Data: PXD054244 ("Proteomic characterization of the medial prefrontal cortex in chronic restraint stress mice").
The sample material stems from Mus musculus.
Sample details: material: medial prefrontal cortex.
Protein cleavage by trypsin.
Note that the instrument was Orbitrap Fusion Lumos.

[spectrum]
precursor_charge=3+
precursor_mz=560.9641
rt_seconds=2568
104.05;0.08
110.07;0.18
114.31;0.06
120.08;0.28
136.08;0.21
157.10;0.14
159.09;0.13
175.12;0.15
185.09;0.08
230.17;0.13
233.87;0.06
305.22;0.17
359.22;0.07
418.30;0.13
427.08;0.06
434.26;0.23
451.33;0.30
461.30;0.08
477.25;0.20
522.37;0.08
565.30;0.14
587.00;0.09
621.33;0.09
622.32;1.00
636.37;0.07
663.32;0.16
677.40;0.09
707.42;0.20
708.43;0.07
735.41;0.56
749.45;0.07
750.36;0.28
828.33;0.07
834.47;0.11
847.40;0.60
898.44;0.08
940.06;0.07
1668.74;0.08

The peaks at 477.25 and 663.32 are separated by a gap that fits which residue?
That is a gap of 186.07, so it matches tryptophan (W) (residue mass 186.08).

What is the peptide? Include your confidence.
(tmtpro)-EMGIVPSWGGTSR - almost certain, 99%

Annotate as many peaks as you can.
104.05 [imm M], 157.10 [int. PS-CO], 159.09 [imm W], 175.12 [y1], 185.09 [int. PS], 305.22 [tag ion], 434.26 [b1], 477.25 [y5], 565.30 [b2], 622.32 [b3], 663.32 [y6], 707.42 [a4], 735.41 [b4], 750.36 [y7], 834.47 [b5], 847.40 [y8]

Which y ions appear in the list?
y1, y5, y6, y7 and y8.

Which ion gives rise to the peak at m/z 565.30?
The peak at m/z 565.30 is the ion b2, which here means the first 2 residues (EM), charge 1+.

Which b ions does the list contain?
b1, b2, b3, b4 and b5.